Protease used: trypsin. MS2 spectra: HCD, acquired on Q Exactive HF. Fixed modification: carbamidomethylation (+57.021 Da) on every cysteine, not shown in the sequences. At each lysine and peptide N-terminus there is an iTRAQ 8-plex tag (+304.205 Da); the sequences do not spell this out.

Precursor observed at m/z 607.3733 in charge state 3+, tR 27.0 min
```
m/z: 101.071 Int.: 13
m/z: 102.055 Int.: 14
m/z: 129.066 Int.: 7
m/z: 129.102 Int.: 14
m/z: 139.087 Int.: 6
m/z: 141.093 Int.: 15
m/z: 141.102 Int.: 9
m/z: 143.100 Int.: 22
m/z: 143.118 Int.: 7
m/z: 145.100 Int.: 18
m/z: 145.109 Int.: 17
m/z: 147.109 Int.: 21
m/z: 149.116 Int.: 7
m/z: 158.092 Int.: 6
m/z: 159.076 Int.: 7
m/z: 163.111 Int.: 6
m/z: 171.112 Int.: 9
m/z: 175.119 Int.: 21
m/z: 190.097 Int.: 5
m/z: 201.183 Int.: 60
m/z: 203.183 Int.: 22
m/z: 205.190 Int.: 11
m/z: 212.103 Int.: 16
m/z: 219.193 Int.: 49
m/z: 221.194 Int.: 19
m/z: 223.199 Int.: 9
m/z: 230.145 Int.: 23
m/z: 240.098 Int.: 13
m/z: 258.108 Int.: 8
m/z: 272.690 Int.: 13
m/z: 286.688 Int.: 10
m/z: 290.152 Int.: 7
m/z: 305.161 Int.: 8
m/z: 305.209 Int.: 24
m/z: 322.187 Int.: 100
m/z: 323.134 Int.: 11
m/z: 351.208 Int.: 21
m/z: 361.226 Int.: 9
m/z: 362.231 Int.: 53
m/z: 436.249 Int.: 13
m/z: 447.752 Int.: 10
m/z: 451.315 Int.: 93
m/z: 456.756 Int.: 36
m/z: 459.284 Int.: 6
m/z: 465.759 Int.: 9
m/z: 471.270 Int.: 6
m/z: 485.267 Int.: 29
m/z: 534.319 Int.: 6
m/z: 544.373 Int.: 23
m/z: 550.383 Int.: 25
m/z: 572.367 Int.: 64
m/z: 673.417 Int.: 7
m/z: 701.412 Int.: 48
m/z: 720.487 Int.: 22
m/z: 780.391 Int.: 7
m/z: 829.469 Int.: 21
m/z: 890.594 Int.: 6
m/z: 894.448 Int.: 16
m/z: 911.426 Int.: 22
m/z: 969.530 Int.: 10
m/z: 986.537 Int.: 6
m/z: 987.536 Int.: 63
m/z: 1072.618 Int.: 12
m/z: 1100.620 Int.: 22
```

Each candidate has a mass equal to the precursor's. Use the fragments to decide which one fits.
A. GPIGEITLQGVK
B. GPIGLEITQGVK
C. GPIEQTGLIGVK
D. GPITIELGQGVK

It's C: GPIEQTGLIGVK. The matched b and y ions number 5 for A, 5 for B, 11 for C and 6 for D.

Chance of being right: 0.99
Fragment ions:
y1 451.315
y2 550.383
y4 720.487
y6 890.594
b1 362.231
b2 459.284
b3 572.367
b4 701.412
b5 829.469
b7 987.536
b8 1100.620
b7-H2O 969.530
a3 544.373
a4 673.417
a8 1072.618
Imm-Q 101.071
Imm-E 102.055
whole tag 305.209